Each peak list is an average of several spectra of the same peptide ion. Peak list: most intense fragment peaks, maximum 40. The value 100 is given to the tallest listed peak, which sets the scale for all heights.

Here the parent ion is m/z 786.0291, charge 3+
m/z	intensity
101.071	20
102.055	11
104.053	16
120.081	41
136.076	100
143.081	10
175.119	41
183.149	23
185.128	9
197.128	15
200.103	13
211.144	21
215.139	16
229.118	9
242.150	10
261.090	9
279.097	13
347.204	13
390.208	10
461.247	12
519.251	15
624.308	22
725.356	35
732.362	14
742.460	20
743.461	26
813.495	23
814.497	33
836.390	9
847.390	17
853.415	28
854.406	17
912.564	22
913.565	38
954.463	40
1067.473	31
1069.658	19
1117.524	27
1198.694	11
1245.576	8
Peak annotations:
175.119 → y1
347.204 → y3
461.247 → y4
624.308 → y5
725.356 → y6
853.415 → y7
954.463 → y8
1117.524 → y9
1245.576 → y10
279.097 → b2
836.390 → y7-NH3
261.090 → b2-H2O
143.081 → int. AA
185.128 → int. LA
200.103 → int. AQ
229.118 → int. N[+0.9840]I
101.071 → imm(Q)
136.076 → imm(Y)
854.406 → y7 iso1
Potential peptides:
1) YDAN[+0.9840]N[+0.9840]IYLAAQYTQTYNATR, probability 98%
Mods: deamidation on N4 and deamidation on N5 | Matched intensity: 50% | Bonds covered: 10 of 19

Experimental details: Species sampled: Escherichia coli. Fragmentation was done with HCD.